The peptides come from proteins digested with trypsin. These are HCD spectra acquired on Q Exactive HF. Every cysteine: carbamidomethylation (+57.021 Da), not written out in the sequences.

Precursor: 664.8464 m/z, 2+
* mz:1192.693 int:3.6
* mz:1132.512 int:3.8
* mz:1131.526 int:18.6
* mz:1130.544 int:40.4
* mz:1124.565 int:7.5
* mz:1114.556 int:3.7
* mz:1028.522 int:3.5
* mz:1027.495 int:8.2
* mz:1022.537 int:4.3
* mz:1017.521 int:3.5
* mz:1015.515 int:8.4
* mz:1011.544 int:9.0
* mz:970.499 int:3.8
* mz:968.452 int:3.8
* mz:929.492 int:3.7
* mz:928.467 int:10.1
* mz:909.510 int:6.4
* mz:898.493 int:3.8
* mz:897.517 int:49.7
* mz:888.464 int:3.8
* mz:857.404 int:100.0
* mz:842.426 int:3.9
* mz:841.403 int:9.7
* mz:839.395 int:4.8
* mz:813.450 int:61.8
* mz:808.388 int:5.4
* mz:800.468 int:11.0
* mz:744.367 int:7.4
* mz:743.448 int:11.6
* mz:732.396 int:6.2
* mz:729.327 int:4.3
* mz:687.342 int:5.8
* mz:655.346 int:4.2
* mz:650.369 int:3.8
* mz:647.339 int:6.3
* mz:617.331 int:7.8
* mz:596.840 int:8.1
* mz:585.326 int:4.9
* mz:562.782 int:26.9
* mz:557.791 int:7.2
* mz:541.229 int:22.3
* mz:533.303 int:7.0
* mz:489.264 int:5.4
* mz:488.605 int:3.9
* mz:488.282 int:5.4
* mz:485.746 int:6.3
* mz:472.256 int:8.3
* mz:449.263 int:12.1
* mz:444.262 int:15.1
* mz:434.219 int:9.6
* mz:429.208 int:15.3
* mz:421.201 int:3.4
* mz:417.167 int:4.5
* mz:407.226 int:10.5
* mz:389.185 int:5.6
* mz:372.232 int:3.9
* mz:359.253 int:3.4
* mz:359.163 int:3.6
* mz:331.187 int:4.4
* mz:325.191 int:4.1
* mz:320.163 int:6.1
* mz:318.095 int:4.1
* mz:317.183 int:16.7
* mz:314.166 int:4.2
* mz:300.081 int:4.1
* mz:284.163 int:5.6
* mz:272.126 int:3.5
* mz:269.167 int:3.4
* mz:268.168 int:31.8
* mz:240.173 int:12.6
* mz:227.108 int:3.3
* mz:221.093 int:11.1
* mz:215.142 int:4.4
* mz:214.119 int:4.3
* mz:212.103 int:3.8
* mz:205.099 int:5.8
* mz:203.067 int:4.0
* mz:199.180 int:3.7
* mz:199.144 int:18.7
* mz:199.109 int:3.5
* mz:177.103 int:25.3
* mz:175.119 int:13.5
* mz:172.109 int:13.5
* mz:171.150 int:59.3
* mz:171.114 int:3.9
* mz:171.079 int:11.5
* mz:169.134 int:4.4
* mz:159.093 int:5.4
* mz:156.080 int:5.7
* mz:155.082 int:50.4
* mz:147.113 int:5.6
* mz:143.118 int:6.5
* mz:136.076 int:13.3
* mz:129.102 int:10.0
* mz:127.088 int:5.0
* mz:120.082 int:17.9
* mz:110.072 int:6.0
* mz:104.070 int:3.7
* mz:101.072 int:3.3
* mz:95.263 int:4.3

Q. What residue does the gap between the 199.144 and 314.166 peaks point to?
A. Here the gap is 115.022, a match for asparagine (N) with deamidation with its residue mass of 115.027.

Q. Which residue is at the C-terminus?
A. Arginine, written R.

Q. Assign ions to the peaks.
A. 171.150 a2, 175.119 y1, 199.144 b2, 300.081 int N[+0.9840]SD-H2O, 314.166 b3, 318.095 int N[+0.9840]SD, 407.226 y7^2, 488.282 y4, 617.331 y5, 813.450 y7, 841.403 b8, 928.467 y8, 1015.515 y9, 1130.544 y10

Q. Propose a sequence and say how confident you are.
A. VVN[+0.9840]SDPVEEAIR (very strong)

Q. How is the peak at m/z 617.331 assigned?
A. m/z 617.331 is y5: the last 5 residues (EEAIR), charge 1+.

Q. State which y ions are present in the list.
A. y1, y4, y5, y7, y8, y9 and y10.